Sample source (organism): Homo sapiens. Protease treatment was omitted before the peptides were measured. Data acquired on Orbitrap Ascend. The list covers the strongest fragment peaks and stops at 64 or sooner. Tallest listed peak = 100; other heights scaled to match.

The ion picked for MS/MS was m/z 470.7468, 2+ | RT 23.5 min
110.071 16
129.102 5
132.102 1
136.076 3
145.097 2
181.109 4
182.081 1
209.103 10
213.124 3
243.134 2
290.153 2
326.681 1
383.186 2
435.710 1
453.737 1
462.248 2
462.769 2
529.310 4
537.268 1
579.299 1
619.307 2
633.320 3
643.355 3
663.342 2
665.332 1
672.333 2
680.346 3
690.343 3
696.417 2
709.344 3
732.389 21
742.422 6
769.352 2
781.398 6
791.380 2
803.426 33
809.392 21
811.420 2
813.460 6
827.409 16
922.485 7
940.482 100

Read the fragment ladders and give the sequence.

With a charge of 2+, the precursor at m/z 470.7468 amounts to 939.479 Da as a neutral molecule.

Stepping through the y ions from the C-terminus, beginning from water plus a proton (19.018):
y1 132.102: +113.084 = L/I
y(n) 633.320: +501.218 = a gap (residues unknown)
y(n) 732.389: +99.069 = V
y(n) 803.426: +71.037 = A
MH+ - last y ion: 137.06 = H

The b ladder begins at 1.007 (a proton) and is read from the N-terminus:
b2 209.103: +208.096 = a gap that fits A + H (order open)
b(n) 579.299: +370.196 = a gap (residues unknown)
b(n) 680.346: +101.047 = T
b(n) 809.392: +129.046 = E
How far from the last b ion to MH+ minus water? 113.08 = L/I

Joining the ladders at b 579.299 and y 633.320: 271.13 = a gap that fits D + R (order open)

From these steps alone: HAV[271.13]TEL. L stands for leucine or isoleucine, which have the same mass.

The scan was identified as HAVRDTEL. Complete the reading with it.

- RD: calculated 271.128, observed 271.13
Peptide mass: 939.477 Da (calculated).

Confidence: near certain
Fragment assignments:
- 110.071: imm H
- 132.102: y1
- 181.109: a2
- 209.103: b2
- 243.134: y2-H2O
- 290.153: b5²⁺
- 579.299: b5
- 633.320: y5
- 680.346: b6
- 732.389: y6
- 781.398: a7
- 791.380: b7-H2O
- 803.426: y7
- 809.392: b7
- 940.482: parent
Likely also present: KAVNPGRSL (2+), giving y5 529.310, y6 643.355, y7 742.422, y8 813.460